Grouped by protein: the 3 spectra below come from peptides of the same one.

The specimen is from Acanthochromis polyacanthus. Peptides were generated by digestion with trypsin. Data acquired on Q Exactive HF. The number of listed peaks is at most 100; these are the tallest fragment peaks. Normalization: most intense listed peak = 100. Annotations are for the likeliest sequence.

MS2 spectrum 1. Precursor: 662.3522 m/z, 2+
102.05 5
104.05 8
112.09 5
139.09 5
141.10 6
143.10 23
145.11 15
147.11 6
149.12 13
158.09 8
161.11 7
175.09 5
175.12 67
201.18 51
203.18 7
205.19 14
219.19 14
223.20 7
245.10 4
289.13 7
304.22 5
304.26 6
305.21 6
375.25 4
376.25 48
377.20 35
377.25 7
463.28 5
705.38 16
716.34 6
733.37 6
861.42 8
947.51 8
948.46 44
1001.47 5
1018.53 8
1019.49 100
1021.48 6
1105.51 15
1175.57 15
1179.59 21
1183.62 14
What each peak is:
* 175.12 = y1
* 377.20 = y3
* 733.37 = y6
* 861.42 = y7
* 948.46 = y8
* 376.25 = b1
* 463.28 = b2
* 705.38 = b4
* 947.51 = b6
* 1018.53 = b7
* 158.09 = y1-17
* 289.13 = y2-17
* 716.34 = y6-17
* 102.05 = immonium E
* 104.05 = immonium M
* 112.09 = immonium R-17
Peptide call: [iTRAQ8plex]-ASQNLEAMR
Certainty: very high, 99%

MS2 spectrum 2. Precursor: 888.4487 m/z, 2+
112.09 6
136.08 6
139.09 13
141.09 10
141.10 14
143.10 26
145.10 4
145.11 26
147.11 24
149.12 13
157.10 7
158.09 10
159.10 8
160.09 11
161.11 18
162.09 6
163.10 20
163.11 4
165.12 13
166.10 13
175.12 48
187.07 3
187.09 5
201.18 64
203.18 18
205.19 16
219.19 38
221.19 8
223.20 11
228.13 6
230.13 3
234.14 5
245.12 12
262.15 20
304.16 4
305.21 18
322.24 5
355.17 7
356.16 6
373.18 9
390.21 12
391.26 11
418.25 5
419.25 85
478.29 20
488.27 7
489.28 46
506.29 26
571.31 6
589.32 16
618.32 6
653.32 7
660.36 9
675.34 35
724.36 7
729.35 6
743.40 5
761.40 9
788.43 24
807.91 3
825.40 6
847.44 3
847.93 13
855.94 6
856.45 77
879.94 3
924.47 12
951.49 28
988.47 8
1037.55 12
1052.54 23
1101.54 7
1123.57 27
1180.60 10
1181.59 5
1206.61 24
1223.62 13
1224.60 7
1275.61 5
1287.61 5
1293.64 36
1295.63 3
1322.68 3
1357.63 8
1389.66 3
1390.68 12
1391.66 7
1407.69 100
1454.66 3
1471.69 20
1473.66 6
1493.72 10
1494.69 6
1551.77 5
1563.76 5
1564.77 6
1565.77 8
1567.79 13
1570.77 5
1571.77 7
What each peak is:
* 175.12 = y1
* 262.15 = y2
* 390.21 = y3
* 489.28 = y4
* 618.32 = y5
* 675.34 = y6
* 788.43 = y7
* 951.49 = y8
* 1052.54 = y9
* 1123.57 = y10
* 1357.63 = y12
* 419.25 = b1
* 506.29 = b2
* 653.32 = b3
* 724.36 = b4
* 825.40 = b5
* 988.47 = b6
* 1101.54 = b7
* 1287.61 = b9
* 158.09 = y1-17
* 245.12 = y2-17
* 373.18 = y3-17
* 1206.61 = y11-64
* 1293.64 = y12-64
* 488.27 = b2-18
* 589.32 = b3-64
* 660.36 = b4-64
* 761.40 = b5-64
* 924.47 = b6-64
* 1037.55 = b7-64
* 1223.62 = b9-64
* 391.26 = a1
* 478.29 = a2
* 856.45 = prec-64^2
* 879.94 = prec-17^2
* 112.09 = immonium R-17
* 136.08 = immonium Y
* 305.21 = intact tag
Peptide call: [iTRAQ8plex]-NSM[Oxidation]ATYLGEVQSR
Certainty: very high, 99%

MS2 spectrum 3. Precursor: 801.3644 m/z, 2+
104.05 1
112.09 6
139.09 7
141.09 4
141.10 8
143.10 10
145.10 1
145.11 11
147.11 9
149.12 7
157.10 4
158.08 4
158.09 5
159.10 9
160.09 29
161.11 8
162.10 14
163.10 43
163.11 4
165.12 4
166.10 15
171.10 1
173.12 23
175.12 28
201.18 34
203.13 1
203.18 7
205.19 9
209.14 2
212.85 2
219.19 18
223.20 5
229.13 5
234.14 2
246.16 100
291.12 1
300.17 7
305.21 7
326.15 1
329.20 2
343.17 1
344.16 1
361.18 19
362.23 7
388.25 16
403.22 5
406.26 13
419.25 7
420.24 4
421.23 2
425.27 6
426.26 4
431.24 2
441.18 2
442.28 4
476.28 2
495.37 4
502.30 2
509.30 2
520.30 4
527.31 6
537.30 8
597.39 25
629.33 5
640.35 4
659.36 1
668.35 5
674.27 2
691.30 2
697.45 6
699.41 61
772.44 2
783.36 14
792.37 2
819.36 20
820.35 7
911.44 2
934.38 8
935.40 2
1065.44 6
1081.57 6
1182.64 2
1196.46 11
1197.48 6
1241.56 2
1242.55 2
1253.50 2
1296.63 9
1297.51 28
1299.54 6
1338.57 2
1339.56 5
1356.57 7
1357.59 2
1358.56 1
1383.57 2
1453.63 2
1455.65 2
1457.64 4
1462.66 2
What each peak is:
* 175.12 = y1
* 246.16 = y2
* 361.18 = y3
* 691.30 = y6
* 819.36 = y7
* 934.38 = y8
* 1065.44 = y9
* 1196.46 = y10
* 406.26 = b1
* 537.30 = b2
* 668.35 = b3
* 783.36 = b4
* 911.44 = b5
* 1241.56 = b8
* 1356.57 = b9
* 158.09 = y1-17
* 229.13 = y2-17
* 343.17 = y3-18
* 344.16 = y3-17
* 674.27 = y6-17
* 1338.57 = b9-18
* 1339.56 = b9-17
* 509.30 = a2
* 640.35 = a3
* 792.37 = prec-18^2
* 104.05 = immonium M
* 112.09 = immonium R-17
* 1242.55 = b8 isotope
Peptide call: [iTRAQ8plex]-TMMDQNTDDAR
Certainty: very high, 99%

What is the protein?
Apolipoprotein Eb (A0A3Q1F5C2).

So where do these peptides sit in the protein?
TMMDQNTDDAR (125-135), NSMATYLGEVQSR (158-170), ASQNLEAMR (171-179).

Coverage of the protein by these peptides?
They account for 33 of the protein's 268 residues (12%).